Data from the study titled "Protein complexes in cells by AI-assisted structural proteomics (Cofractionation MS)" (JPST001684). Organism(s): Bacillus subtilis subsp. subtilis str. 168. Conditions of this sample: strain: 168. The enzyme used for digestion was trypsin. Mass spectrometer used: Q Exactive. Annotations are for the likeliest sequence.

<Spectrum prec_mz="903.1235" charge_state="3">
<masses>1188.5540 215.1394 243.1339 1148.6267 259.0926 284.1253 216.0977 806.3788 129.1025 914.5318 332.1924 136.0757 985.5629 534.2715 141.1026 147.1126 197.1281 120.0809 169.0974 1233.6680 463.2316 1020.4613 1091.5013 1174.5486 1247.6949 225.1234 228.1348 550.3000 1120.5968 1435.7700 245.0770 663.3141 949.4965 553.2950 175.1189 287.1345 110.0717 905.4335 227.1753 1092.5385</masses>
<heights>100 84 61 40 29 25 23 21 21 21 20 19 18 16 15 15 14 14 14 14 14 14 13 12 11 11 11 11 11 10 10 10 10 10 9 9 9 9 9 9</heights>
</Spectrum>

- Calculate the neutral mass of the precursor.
  First m/z − 1.00728, then × 3: 2706.349 Da.

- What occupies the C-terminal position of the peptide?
  K (lysine).

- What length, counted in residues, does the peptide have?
  Residues: 25.

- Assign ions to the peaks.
  110.0717: Imm-H, 129.1025: y1-H2O, 141.1026: internal-PA-CO, 147.1126: y1, 169.0974: internal-PA, 215.1394: a2, 216.0977: internal-NT, 225.1234: b2-H2O, 227.1753: internal-LL, 228.1348: internal-LN, 243.1339: b2, 284.1253: internal-PAD, 287.1345: internal-ANT, 332.1924: y3, 463.2316: y4, 534.2715: y5, 553.2950: b5-H2O, 663.3141: y6, 806.3788: y7, 905.4335: y8, 1020.4613: y9, 1091.5013: y10, 1120.5968: b10, 1188.5540: y11, 1233.6680: b11

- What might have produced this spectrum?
  ELLNTLADHLLANTPADVE(+14.02)EAMGQK
Confidence in the match: fairly confident, 85%

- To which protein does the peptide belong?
  Elongation factor Ts (tsf, P80700), residues 90 to 114.

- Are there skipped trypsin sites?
  Zero missed sites.